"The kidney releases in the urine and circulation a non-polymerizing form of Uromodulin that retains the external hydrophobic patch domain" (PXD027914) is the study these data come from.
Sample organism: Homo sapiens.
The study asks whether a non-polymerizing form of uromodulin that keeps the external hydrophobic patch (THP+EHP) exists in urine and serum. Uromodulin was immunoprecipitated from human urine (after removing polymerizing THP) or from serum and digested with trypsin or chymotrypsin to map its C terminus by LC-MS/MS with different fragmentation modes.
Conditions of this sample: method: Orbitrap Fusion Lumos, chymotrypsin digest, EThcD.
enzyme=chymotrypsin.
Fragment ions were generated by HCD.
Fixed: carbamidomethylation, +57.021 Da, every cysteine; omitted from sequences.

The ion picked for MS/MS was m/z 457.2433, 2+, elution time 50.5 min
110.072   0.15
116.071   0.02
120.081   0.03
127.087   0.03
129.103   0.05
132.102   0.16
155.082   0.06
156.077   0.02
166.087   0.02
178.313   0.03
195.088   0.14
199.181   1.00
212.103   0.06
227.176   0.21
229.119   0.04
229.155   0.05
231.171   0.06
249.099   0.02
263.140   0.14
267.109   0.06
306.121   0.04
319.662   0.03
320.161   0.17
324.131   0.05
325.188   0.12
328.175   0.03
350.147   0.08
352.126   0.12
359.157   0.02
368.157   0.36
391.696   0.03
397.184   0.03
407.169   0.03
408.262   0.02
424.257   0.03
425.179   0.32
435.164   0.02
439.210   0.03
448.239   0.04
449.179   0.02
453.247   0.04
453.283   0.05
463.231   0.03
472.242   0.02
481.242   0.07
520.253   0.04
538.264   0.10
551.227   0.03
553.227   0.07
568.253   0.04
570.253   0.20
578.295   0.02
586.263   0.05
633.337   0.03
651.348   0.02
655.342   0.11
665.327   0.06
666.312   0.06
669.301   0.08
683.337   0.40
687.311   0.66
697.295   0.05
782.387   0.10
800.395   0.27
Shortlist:
1) LLTEHGPF 99%
Molecular formula: C43H64N10O12; Calculated monoisotopic mass: 912.4705 Da; Mass error: +1.7 ppm; Intensity explained: 66%; Backbone bonds with an ion: 6 of 7; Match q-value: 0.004; Species: Homo sapiens; Measured neutral mass: 912.472 Da; Peptide ends: one end was not made by the enzyme
Interpreted peaks:
110.072: Imm-H
120.081: Imm-F
127.087: internal GP-CO
155.082: internal GP
166.087: y(1)
195.088: internal HG
199.181: a(2)
227.176: b(2)
249.099: internal EH-H2O
263.140: y(2)
267.109: internal EH
306.121: internal EHG-H2O
320.161: y(3)
324.131: internal EHG
350.147: internal TEH-H2O
368.157: internal TEH
391.696: y(7)-H2O++
425.179: internal TEHG
439.210: y(4)-H2O
448.239: p-H2O++
481.242: internal LTEH
568.253: y(5)-H2O
586.263: y(5)
633.337: b(6)-H2O
651.348: b(6)
669.301: y(6)-H2O
687.311: y(6)
782.387: y(7)-H2O
800.395: y(7)